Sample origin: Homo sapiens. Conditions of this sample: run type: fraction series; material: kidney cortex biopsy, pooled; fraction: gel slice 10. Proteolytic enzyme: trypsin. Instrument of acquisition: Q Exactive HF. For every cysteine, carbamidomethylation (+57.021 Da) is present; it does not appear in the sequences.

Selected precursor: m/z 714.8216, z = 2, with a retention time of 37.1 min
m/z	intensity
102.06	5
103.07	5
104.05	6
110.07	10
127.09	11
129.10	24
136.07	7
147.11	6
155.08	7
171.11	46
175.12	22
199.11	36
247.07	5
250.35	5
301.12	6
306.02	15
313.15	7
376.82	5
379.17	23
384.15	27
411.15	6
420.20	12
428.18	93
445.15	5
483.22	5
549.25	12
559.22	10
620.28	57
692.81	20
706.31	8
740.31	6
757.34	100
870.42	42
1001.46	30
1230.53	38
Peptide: [+26.0157]-TANDMIHAENMR
Confidence: moderate, 75%
Precursor neutral mass: 1427.629 Da
Fragment ions: y1+ 175.12 | y3+ 420.20 | y4+ 549.25 | y5+ 620.28 | y6+ 757.34 | y6++ 379.17 | y7+ 870.42 | y8+ 1001.46 | y10+ 1230.53 | b2+ 199.11 | b3+ 313.15 | b4+ 428.18 | b5+ 559.22 | y6-NH3+ 740.31 | b4-NH3+ 411.15 | a2+ 171.11 | p-NH3++ 706.31 | internal DM 247.07 | internal AND 301.12 | Imm-E 102.06 | Imm-M 104.05 | Imm-H 110.07